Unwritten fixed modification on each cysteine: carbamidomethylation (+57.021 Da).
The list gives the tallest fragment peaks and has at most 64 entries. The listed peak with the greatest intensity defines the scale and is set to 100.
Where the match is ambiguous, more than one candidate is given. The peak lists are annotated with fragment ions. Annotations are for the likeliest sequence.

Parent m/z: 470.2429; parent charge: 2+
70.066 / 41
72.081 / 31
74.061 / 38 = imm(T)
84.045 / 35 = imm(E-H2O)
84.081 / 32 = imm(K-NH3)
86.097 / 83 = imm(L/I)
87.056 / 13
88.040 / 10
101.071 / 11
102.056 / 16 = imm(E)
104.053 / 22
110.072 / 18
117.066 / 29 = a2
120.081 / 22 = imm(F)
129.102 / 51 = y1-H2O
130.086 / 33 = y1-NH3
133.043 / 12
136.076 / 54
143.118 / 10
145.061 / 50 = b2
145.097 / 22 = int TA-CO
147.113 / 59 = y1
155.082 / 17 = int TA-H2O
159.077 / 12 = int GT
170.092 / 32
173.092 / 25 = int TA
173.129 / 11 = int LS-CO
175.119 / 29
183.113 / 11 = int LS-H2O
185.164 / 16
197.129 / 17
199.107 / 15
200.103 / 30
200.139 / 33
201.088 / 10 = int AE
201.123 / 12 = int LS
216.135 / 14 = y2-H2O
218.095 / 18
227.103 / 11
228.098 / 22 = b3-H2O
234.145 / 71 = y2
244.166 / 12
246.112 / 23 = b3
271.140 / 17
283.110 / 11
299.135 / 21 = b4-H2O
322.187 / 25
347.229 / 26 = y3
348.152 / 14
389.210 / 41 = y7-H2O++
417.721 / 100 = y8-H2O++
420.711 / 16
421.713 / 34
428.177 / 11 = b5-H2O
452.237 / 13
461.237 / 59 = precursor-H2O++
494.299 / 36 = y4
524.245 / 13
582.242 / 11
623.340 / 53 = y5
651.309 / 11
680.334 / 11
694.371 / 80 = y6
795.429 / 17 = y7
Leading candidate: SGTAEFLSK
Estimated probability: 0.99
Modified residues: none
Chemical formula: C41H66N10O15
Theoretical neutral mass: 938.4709 Da
Intensity explained: 65%
Bond coverage: 7 of 8
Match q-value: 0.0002
Species: Psylliodes chrysocephalus
Measured neutral mass: 938.471 Da

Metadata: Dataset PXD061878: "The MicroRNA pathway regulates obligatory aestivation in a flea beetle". Sample: Psylliodes chrysocephalus. Sample details: material: whole body, adult females (pool of 4). Protein cleavage by trypsin. The peptide ions were fragmented by HCD; the mass spectrometer was Q Exactive.